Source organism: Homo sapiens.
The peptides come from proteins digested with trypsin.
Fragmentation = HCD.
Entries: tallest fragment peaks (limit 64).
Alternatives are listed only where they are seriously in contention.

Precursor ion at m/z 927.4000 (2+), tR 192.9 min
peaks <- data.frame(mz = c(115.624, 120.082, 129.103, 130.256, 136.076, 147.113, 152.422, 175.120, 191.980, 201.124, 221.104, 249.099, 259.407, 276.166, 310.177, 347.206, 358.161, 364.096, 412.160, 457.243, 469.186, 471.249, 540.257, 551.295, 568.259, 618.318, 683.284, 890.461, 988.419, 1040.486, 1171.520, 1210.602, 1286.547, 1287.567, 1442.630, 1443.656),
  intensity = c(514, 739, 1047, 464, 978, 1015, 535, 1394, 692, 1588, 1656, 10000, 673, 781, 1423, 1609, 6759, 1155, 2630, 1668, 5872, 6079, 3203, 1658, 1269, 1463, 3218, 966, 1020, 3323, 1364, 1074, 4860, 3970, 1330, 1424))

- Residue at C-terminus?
  R (arginine).

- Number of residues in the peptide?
  Number of residues: 16.

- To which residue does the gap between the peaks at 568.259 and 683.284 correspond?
  Difference 115.025, in line with aspartate (D) (residue mass 115.027).

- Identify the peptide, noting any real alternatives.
  * [-17.0265]-QHYGVDMSC[+57.0215]LEGFATR: confident, 99%

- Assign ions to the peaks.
  - y1, 175.120
- y2, 276.166
- y3, 347.206
- y5, 551.295
- y9, 1040.486
- y10, 1171.520
- y11, 1286.547
- y13, 1442.630
- b2, 249.099
- b3, 412.160
- b4, 469.186
- b5, 568.259
- b6, 683.284
- a2, 221.104
- a5, 540.257
- imm F, 120.082
- imm Y, 136.076

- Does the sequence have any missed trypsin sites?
  No missed cleavages.

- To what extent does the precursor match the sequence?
  The computed m/z is 927.4009; the error is therefore -1.0 ppm.

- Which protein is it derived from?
  Protein arginine N-methyltransferase 6 (PRMT6, Q96LA8), residues 213 to 228.